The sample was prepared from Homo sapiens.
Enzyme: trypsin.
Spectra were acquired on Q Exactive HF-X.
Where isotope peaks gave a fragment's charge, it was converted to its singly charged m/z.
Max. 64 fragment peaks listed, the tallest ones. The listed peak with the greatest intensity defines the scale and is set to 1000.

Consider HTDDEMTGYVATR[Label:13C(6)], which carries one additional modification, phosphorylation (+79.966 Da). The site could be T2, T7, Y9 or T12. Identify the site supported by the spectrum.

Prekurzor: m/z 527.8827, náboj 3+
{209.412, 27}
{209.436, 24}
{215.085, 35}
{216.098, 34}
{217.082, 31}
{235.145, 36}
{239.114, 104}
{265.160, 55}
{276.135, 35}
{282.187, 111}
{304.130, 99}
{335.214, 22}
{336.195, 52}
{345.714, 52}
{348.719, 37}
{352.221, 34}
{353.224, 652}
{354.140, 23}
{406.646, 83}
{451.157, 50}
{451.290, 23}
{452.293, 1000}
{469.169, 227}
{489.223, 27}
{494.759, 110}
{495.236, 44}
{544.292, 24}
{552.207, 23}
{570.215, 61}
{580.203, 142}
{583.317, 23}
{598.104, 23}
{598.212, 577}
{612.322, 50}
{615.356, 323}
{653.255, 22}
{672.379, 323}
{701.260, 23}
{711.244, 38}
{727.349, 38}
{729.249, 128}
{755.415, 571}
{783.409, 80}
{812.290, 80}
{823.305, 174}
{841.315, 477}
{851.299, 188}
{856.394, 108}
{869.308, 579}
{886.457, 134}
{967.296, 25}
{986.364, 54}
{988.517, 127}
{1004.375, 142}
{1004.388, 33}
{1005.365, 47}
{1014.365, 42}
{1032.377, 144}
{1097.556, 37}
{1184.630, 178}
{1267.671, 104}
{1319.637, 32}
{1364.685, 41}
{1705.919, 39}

y5+ at 615.356, y6+ at 672.379 and b8+ at 967.296 will fit T7 but will not fit Y9. With the modification on T7 there is a fit to b4+ at 469.169, b5+ at 598.212 and b6+ at 729.249; with it on T2 there is not. It is T7, and not T12, that fits y3+ at 353.224, y4+ at 452.293 and y5+ at 615.356. With the modification at T7, the peptide reads HTDDEMT[Phospho]GYVATR[Label:13C(6)].

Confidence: 99%
Interpreted peaks:
| m/z | ion |
|---|---|
| 217.082 | int(TD) |
| 239.114 | b2+ |
| 265.160 | y2-NH3+ |
| 282.187 | y2+ |
| 335.214 | y3-H2O+ |
| 336.195 | y3-NH3+ |
| 353.224 | y3+ |
| 354.140 | b3+ |
| 406.646 | b7-H3PO4++ |
| 451.157 | b4-H2O+ |
| 452.293 | y4+ |
| 469.169 | b4+ |
| 570.215 | a5+ |
| 580.203 | b5-H2O+ |
| 598.212 | b5+ |
| 615.356 | y5+ |
| 672.379 | y6+ |
| 701.260 | b12++ |
| 711.244 | b6-H2O+ |
| 729.249 | b6+ |
| 755.415 | y7-H3PO4+ |
| 812.290 | b7-H3PO4+ |
| 869.308 | b8-H3PO4+ |
| 886.457 | y8-H3PO4+ |
| 967.296 | b8+ |
| 1032.377 | b9-H3PO4+ |